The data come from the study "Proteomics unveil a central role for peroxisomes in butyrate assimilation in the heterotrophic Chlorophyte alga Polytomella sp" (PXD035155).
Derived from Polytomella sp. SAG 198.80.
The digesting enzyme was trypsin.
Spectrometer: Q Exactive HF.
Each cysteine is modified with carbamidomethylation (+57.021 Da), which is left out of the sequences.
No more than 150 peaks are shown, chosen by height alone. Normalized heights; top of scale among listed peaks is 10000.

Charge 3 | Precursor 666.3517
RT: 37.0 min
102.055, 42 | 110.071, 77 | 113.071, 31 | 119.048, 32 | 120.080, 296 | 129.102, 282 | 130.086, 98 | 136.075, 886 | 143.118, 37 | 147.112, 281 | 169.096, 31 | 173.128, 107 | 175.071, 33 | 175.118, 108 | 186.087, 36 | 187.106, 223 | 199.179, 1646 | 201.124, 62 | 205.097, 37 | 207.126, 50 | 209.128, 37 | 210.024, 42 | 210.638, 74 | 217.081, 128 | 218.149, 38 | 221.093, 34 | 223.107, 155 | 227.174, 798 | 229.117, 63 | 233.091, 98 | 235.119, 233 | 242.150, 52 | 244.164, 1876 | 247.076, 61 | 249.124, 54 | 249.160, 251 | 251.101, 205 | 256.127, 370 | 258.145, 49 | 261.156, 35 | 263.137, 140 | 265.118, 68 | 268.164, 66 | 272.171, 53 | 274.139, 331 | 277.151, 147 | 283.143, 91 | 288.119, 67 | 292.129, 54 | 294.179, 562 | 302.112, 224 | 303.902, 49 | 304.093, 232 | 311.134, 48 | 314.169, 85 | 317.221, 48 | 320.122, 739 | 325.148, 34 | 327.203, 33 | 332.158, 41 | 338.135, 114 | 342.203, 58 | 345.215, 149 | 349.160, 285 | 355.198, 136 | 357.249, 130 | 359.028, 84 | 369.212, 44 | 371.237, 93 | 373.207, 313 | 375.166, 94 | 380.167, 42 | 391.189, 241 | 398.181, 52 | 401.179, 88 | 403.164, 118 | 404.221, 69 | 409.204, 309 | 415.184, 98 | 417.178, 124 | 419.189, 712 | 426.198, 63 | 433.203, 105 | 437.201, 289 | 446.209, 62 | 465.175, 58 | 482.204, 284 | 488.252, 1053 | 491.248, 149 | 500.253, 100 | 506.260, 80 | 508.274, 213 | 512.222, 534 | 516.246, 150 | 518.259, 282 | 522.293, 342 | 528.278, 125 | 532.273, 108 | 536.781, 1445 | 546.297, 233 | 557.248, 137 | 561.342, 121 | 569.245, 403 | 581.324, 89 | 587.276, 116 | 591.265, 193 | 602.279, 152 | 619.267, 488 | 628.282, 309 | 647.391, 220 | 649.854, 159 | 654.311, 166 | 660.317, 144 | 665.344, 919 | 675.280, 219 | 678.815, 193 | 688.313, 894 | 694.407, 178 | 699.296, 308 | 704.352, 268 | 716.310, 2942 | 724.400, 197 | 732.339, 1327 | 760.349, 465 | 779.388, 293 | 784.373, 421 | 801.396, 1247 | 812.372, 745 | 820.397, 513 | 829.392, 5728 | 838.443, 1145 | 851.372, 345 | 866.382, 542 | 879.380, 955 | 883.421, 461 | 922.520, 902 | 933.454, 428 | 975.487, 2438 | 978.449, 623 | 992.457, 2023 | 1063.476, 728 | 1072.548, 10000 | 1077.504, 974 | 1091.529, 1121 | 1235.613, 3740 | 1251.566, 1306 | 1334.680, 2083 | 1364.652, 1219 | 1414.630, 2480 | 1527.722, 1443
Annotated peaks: 147.112 -> y(1); 244.164 -> y(2); 357.249 -> y(3); 561.342 -> y(5); 724.400 -> y(6); 838.443 -> y(7); 975.487 -> y(8); 488.252 -> y(8)²⁺; 1072.548 -> y(9); 536.781 -> y(9)²⁺; 1235.613 -> y(10); 1334.680 -> y(11); 227.174 -> b(2); 129.102 -> y(1)-H2O; 130.086 -> y(1)-NH3; 546.297 -> b(5)-H2O; 199.179 -> a(2); 256.127 -> int SSV-H2O; 274.139 -> int SSV; 320.122 -> int YSS-H2O; 338.135 -> int YSS; 349.160 -> int PHN; 373.207 -> int SSVV; 398.181 -> int YPH; 437.201 -> int YSSV; 482.204 -> int NYGF; 512.222 -> int YPHN; 569.245 -> int PHNYG; 716.310 -> int PHNYGF; 110.071 -> immonium H; 120.080 -> immonium F; 136.075 -> immonium Y
Peptide candidates:
#1 ILYSSVVYPHNYGFIPK (99%)
Modifications: none
Intensity explained: 47%
Cleavages seen: 11 of 16
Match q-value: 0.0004
Protein match: inorganic diphosphatase (PPAR00522_LOCUS17144, A0A7S0YRN4)
Residues: 52-68
Measured neutral mass: 1996.033 Da
Stretches of unproven order: Y3-V6, G13-F14